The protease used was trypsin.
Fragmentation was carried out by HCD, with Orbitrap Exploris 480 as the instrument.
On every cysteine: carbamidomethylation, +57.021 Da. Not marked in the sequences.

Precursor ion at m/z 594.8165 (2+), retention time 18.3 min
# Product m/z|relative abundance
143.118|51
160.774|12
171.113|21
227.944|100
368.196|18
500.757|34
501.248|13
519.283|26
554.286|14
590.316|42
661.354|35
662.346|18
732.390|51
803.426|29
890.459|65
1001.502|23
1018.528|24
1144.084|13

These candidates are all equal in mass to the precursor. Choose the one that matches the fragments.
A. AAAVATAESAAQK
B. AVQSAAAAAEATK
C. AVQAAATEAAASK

B. Matched b and y ions stand at 0 for A, 8 for B and 3 for C.

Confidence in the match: secure
Ions assigned: 143.118 a(2) | 171.113 b(2) | 368.196 b(4)-H2O | 500.757 y(11)-H2O 2+ | 501.248 y(11)-NH3 2+ | 519.283 y(5) | 590.316 y(6) | 661.354 y(7) | 732.390 y(8) | 803.426 y(9) | 890.459 y(10) | 1001.502 y(11)-NH3 | 1018.528 y(11)